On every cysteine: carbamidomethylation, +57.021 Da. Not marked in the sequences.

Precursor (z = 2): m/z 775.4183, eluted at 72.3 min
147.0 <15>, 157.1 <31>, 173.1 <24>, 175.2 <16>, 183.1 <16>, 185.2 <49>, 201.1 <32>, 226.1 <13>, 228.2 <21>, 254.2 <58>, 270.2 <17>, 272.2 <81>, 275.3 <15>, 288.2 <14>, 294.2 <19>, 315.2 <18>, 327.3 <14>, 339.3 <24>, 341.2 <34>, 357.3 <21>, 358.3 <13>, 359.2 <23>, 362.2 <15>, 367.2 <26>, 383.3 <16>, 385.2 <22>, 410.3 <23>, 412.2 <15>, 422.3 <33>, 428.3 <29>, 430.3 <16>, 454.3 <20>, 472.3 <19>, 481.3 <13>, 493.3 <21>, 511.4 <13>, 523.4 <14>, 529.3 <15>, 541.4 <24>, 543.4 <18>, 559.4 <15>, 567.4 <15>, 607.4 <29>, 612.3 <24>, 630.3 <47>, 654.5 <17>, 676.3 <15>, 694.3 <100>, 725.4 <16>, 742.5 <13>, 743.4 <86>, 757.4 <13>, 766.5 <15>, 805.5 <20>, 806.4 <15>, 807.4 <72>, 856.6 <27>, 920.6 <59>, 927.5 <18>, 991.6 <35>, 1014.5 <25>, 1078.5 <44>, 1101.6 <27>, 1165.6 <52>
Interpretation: LASLSSALLSNAM[Oxidation]QK (almost certain, 99%)
Modified residues: oxidation on M13; Elemental formula: C65H116N18O23S; Theoretical neutral mass: 1548.8181 Da; Precursor error: +2.5 ppm; Share of listed intensity explained: 62%; Bonds covered: 13 of 14; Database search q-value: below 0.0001; Precursor neutral mass: 1548.822 Da; Residues the ladder does not order: L1-A2
Peaks accounted for: 147.0 y1, 275.3 y2, 422.3 y3, 493.3 y4, 607.4 y5, 694.3 y6, 807.4 y7, 920.6 y8, 991.6 y9, 1078.5 y10, 1165.6 y11, 185.2 b2, 272.2 b3, 385.2 b4, 472.3 b5, 559.4 b6, 630.3 b7, 743.4 b8, 856.6 b9, 676.3 y6-H2O, 254.2 b3-H2O, 367.2 b4-H2O, 454.3 b5-H2O, 541.4 b6-H2O, 612.3 b7-H2O, 725.4 b8-H2O, 157.1 a2, 357.3 a4, 766.5 prec-H2O(2+)

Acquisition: The sample was sourced from Salmonella phage SPN3US. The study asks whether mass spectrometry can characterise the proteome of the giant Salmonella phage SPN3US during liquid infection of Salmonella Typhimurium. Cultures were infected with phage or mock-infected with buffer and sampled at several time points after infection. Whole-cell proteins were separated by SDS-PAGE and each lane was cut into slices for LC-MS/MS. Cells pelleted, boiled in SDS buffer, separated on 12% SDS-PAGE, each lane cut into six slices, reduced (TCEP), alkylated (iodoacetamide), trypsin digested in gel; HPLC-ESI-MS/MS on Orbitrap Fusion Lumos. Sample details: material: cells; medium: M9CA medium with glucose. Protein cleavage by trypsin. MS/MS acquired on Orbitrap Fusion Lumos. Fragments were measured at unit resolution, so match them within 0.5 m/z.